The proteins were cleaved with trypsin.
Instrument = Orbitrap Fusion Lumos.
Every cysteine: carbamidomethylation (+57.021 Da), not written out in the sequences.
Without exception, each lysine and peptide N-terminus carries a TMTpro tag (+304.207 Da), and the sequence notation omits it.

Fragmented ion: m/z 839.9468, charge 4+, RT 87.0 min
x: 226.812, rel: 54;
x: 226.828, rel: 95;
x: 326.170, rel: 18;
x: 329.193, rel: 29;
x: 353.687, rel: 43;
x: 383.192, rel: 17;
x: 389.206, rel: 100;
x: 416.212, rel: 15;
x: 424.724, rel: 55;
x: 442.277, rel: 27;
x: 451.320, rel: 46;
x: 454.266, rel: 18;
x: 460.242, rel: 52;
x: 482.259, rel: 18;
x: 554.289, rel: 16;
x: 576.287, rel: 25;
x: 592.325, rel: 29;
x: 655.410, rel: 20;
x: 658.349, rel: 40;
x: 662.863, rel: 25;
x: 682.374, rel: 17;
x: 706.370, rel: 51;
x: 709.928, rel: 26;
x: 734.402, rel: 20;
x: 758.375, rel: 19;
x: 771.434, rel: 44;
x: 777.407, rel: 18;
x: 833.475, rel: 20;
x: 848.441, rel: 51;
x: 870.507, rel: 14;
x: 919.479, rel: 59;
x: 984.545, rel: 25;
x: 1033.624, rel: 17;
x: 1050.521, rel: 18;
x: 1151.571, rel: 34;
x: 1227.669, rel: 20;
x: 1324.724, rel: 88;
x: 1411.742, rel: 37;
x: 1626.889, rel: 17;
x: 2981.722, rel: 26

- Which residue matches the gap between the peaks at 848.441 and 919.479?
  Between the peaks lies a gap of 71.038, matching alanine (A), for which the residue mass is 71.037.

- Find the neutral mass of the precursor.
  A neutral mass of 3355.758 Da follows from (m/z − 1.00728) × 4.

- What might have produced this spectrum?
  SAENAAAMTPEVGVVTLSPGSVNVLSELPGR [almost certain]

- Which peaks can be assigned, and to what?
  326.170: int PEV
329.193: y3
383.192: int PEVG
442.277: y4
482.259: int PEVGV
554.289: y5-NH3
592.325: b3
658.349: y6
662.863: y13^2
706.370: b4
771.434: y7
777.407: b5
848.441: b6
870.507: y8
919.479: b7
984.545: y9
1050.521: b8
1151.571: b9
1227.669: y12
1324.724: y13
1411.742: y14

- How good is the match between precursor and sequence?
  Compared with the calculated m/z (839.9477), the error amounts to -1.1 ppm.

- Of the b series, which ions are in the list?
  b3, b4, b5, b6, b7, b8 and b9.

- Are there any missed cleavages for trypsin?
  Count: 0.